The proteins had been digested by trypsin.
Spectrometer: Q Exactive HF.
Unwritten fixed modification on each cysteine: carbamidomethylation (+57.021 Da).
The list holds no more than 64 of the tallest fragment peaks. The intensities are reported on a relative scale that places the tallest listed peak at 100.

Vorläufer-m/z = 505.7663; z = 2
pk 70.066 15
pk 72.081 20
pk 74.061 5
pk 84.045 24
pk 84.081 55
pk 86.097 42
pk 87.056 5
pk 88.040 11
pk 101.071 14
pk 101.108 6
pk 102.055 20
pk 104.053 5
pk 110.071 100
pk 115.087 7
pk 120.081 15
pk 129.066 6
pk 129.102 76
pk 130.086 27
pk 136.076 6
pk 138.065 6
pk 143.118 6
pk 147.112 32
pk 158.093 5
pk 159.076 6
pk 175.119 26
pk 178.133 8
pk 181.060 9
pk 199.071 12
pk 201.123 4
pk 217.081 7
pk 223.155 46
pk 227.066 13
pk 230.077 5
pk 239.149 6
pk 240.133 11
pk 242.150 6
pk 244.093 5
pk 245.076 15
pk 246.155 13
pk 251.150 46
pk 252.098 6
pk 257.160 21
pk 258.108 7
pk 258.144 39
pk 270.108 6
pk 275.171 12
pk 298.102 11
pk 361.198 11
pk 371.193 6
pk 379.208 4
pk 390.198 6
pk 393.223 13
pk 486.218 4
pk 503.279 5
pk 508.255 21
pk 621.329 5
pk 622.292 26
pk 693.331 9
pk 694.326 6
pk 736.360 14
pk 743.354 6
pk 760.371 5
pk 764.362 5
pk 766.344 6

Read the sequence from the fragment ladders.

The 2+ precursor ion, m/z 505.7663, has neutral mass 1009.518 Da.

We read the y series from the C-terminus, starting from water plus a proton (19.018):
y1 147.112: +128.094 = K
y2 275.171: +128.059 = Q
y3 390.198: +115.027 = D
y4 503.279: +113.081 = L/I
Gap from the last y ion to MH+: 507.25 = unidentified residues

b ladder, starting at 1.007 for a proton, read from the N-terminus:
b2 251.150: +250.143 = perhaps H + L/I (order unknown)
b3 379.208: +128.058 = Q
b4 508.255: +129.047 = E
b5 621.329: +113.074 = L/I
b6 736.360: +115.031 = D
Beyond the last b ion, up to the whole peptide (MH+, less water): 256.15 = perhaps K + Q (order unknown)

These steps get as far as <gap 250.143>QELDQK, leaving the gaps open. Any L could be I.

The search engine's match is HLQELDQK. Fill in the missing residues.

250.143 = HL (calculated 250.143)
Its calculated mass is 1009.519 Da, and the precursor gives 1009.518.

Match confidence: firm, 99%
What each peak is: [(110.07, "imm. H"), (129.10, "y1-H2O+"), (84.08, "imm. K-NH3"), (223.16, "a2+"), (251.15, "b2+"), (86.10, "imm. L/I"), (258.14, "y2-NH3+"), (147.11, "y1+"), (130.09, "y1-NH3+"), (84.05, "imm. E-H2O"), (257.16, "y2-H2O+"), (508.26, "b4+"), (102.06, "imm. E"), (101.07, "imm. Q"), (736.36, "b6+"), (275.17, "y2+"), (361.20, "b3-H2O+"), (88.04, "imm. D"), (258.11, "int QE"), (242.15, "int LQ"), (743.35, "y6-NH3+"), (101.11, "imm. K"), (371.19, "int LQE"), (390.20, "y3+"), (244.09, "int DQ"), (503.28, "y4+"), (621.33, "b5+"), (486.22, "int QELD"), (379.21, "b3+")]